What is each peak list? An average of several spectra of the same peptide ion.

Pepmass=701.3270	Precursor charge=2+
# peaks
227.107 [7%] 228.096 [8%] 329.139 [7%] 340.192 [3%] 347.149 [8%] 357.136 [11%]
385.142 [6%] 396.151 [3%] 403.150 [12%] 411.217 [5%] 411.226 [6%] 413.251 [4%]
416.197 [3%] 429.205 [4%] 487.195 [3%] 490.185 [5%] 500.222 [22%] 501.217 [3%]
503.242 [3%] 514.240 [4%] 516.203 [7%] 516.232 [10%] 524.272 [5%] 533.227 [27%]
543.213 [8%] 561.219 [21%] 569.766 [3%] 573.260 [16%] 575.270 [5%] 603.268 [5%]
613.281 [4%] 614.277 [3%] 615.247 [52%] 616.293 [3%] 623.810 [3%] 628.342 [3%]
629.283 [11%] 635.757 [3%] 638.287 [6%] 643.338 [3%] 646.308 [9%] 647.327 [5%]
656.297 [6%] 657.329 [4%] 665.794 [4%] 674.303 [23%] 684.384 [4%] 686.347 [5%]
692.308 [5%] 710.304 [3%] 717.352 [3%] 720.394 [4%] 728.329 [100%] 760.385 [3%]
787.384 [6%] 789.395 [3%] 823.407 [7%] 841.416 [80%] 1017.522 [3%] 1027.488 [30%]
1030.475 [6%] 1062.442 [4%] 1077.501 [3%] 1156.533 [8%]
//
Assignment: ASSEWILDC(cam)IAH
How sure: secure, 99%
PTMs: carbamidomethylation on C9 | Theoretical neutral mass: 1400.6395 Da | Intensity explained: 76% | Backbone bonds with an ion: 9 of 11 | Source protein: Phenylalanine/tyrosine ammonia-lyase (PAL1, Q8VXG7) | Residues: 80-91 | Organism: Zea mays
Ions assigned:
| m/z | ion |
|---|---|
| 227.107 | y2 |
| 228.096 | b3-H2O |
| 340.192 | y3 |
| 357.136 | b4-H2O |
| 385.142 | internal-SEW-H2O |
| 403.150 | internal-SEW |
| 413.251 | internal-WIL |
| 429.205 | internal-EWI |
| 490.185 | internal-SSEW |
| 500.222 | y4 |
| 501.217 | y4 13C |
| 514.240 | y8++ |
| 516.232 | internal-SEWI |
| 533.227 | a5 |
| 543.213 | b5-H2O |
| 561.219 | b5 |
| 569.766 | y9-H2O++ |
| 613.281 | y10-H2O++ |
| 615.247 | y5 |
| 646.308 | a6 |
| 656.297 | b6-H2O |
| 665.794 | y11++ |
| 674.303 | b6 |
| 692.308 | prec-H2O++ |
| 728.329 | y6 |
| 787.384 | b7 |
| 823.407 | y7-H2O |
| 841.416 | y7 |
| 1027.488 | y8 |
| 1062.442 | b9 |
| 1156.533 | y9 |

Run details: Taxon: Zea mays. How were the ions fragmented? By CID.